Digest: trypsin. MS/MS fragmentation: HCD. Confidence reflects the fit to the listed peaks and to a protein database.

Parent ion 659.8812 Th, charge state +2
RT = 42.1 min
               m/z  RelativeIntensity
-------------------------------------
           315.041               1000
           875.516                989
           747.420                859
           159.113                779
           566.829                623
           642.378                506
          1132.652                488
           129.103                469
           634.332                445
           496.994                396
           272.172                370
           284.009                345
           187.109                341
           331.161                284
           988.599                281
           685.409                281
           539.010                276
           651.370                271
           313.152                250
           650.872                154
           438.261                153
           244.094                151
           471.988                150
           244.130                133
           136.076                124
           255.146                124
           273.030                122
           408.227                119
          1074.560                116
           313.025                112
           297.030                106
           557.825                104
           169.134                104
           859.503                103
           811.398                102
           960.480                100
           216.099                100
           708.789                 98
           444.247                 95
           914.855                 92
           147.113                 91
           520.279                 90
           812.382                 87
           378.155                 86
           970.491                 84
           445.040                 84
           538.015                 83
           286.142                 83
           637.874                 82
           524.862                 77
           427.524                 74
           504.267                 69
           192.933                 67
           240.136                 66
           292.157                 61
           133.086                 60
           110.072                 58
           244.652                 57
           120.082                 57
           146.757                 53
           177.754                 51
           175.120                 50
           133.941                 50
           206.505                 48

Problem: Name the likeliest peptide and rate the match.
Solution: SVGSIKINFTPR
Certainty: 0.99

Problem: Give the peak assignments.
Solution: 175.120 is y1 +R; 272.172 is y2 +P; 634.332 is y5 +NFT; 747.420 is y6 +I; 875.516 is y7 +K; 438.261 is y7++; 988.599 is y8 +I; 1132.652 is y10 +GS; 566.829 is y10++; 187.109 is b2 +SV; 244.130 is b3 +G; 331.161 is b4 +S; 444.247 is b5 +I; 255.146 is y2-NH3; 557.825 is y10-H2O++; 313.152 is b4-H2O; 159.113 is a2; 650.872 is precursor-H2O++; 651.370 is precursor-NH3++; 120.082 is imm(F)

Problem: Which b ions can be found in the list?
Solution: b2, b3, b4 and b5.